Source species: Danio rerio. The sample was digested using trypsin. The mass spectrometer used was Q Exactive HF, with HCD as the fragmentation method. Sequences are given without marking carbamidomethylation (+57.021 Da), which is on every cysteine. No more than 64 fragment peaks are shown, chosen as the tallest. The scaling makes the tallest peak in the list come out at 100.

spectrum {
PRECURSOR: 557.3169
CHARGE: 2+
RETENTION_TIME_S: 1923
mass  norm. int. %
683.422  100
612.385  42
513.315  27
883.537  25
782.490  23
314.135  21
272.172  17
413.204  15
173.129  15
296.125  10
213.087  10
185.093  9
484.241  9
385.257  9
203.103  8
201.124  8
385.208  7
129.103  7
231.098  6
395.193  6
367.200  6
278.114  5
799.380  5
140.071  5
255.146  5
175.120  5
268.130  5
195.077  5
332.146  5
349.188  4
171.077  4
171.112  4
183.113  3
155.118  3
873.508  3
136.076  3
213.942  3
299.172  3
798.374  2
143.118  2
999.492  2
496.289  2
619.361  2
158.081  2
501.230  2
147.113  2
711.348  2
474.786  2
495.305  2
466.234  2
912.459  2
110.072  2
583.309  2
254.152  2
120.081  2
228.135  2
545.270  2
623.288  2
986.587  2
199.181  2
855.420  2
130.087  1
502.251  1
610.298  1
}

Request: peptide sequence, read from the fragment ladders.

The precursor, m/z 557.3169 with charge state 2+, has neutral mass 1112.619 Da.

The y-ion series, read from the C-terminus, with a start of 19.018 (water plus a proton):
y1 175.120: +156.102 = R
y2 272.172: +97.052 = P
y3 385.257: +113.085 = L/I
y4 513.315: +128.058 = Q
y5 612.385: +99.070 = V
y6 683.422: +71.037 = A
y7 782.490: +99.068 = V
y8 883.537: +101.047 = T
Final y -> MH+: 230.09 = a gap that could be E + T, or M + V

The b series goes from the N-terminus, and its starting value is a proton (1.007):
b2 231.098: +230.091 = a gap that could be E + T, or M + V
b3 332.146: +101.048 = T
b5 502.251: +170.105 = a gap that could be A + V, or G + L/I

Reading, N- to C-terminus: <gap 230.091>TVAVQLPR (unresolved stretches are given as masses). L is written for L/I.

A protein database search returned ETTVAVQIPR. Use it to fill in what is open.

ET weighs 230.090, for the gap of 230.091.
The whole peptide comes to 1112.619 Da, against 1112.619 measured.

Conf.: very high
Matched peaks:
- 175.12: y1
- 272.17: y2
- 385.26: y3
- 513.32: y4
- 612.39: y5
- 683.42: y6
- 782.49: y7
- 883.54: y8
- 231.10: b2
- 332.15: b3
- 502.25: b5
- 255.15: y2-NH3
- 495.31: y4-H2O
- 496.29: y4-NH3
- 213.09: b2-H2O
- 314.14: b3-H2O
- 413.20: b4-H2O
- 484.24: b5-H2O
- 583.31: b6-H2O
- 203.10: a2
- 143.12: internal-VA-CO
- 171.11: internal-VA
- 173.13: internal-TV-CO
- 183.11: internal-TV-H2O
- 201.12: internal-TV
- 228.14: internal-VQ
- 299.17: internal-AVQ